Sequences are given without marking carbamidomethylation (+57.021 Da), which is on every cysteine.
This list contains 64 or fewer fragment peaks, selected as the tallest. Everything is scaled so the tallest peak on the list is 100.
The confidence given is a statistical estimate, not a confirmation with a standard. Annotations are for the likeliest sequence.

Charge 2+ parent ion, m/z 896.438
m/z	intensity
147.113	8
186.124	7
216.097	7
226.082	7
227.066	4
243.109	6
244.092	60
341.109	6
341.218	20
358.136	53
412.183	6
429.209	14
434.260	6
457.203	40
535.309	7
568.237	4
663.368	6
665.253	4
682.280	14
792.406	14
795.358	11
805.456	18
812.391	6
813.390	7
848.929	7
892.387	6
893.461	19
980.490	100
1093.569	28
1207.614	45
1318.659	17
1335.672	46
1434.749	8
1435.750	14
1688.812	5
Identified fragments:
147.113  y(1)
434.260  y(4)
535.309  y(5)
663.368  y(6)
792.406  y(7)
893.461  y(8)
980.490  y(9)
1093.569  y(10)
1207.614  y(11)
1335.672  y(12)
1434.749  y(13)
244.092  b(2)
358.136  b(3)
457.203  b(4)
812.391  b(7)
1318.659  y(12)-NH3
226.082  b(2)-H2O
227.066  b(2)-NH3
341.109  b(3)-NH3
568.237  b(5)-NH3
682.280  b(6)-NH3
795.358  b(7)-NH3
216.097  a(2)
429.209  a(4)
243.109  int QN
1435.750  y(13) isotope
Assignment: NENVQNISTEQTSTVK
Confidence: 0.99
Modifications: none
Formula: C72H122N22O31
Bonds covered: 12 of 15
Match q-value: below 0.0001
Protein match: Uncharacterized protein (NEZAVI_LOCUS3782, A0A9P0H2R7)
Organism: Nezara viridula
Precursor neutral mass: 1790.861 Da

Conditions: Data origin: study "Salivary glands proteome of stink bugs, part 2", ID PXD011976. Taxonomy: Nezara viridula. Experimental condition: material: salivary glands; sex and stage: mature female; extract: soluble protein extract, trypsin digest. Protease for the digest: trypsin. Acquired on Q Exactive Plus.